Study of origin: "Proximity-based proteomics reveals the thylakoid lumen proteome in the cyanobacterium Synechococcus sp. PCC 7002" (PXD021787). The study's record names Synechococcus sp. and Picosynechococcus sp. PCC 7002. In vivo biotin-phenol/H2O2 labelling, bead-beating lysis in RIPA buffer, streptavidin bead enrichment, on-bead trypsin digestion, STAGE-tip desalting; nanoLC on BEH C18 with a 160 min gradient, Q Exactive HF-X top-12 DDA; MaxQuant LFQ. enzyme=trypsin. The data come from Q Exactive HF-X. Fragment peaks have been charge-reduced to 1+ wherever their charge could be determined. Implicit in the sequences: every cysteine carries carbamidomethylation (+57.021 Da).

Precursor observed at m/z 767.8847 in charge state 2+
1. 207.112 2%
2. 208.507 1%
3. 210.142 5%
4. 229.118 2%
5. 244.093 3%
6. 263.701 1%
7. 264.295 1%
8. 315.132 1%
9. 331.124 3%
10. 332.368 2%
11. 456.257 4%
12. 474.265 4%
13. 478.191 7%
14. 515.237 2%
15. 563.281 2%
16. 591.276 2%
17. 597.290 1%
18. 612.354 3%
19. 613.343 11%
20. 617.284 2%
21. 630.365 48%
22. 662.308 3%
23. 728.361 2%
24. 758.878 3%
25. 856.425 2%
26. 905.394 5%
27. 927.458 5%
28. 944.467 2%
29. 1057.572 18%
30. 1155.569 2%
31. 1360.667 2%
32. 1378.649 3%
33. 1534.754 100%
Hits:
1. FSQDLAQDPTTRR (fairly high, 90%)
Modifications: none | Chemical formula: C64H103N21O23 | Precursor mass error: +0.8 ppm | Stretches of unproven order: F1-D4, Q7-D8, P9-R13
Labelled peaks:
1. 207.112 2% [a2]
2. 208.507 1% [unknown]
3. 210.142 5% [unknown]
4. 229.118 2% [int(DL)]
5. 244.093 3% [int(QD)]
6. 263.701 1% [unknown]
7. 264.295 1% [unknown]
8. 315.132 1% [unknown]
9. 331.124 3% [int(SQD)]
10. 332.368 2% [unknown]
11. 456.257 4% [int(PTTR)]
12. 474.265 4% [unknown]
13. 478.191 7% [b4]
14. 515.237 2% [unknown]
15. 563.281 2% [a5]
16. 591.276 2% [b5]
17. 597.290 1% [unknown]
18. 612.354 3% [y5-H2O]
19. 613.343 11% [y5-NH3]
20. 617.284 2% [unknown]
21. 630.365 48% [y5]
22. 662.308 3% [b6]
23. 728.361 2% [y6-NH3]
24. 758.878 3% [precursor-H2O++]
25. 856.425 2% [y7-NH3]
26. 905.394 5% [b8]
27. 927.458 5% [y8-NH3]
28. 944.467 2% [unknown]
29. 1057.572 18% [y9]
30. 1155.569 2% [y10-NH3]
31. 1360.667 2% [unknown]
32. 1378.649 3% [unknown]
33. 1534.754 100% [precursor]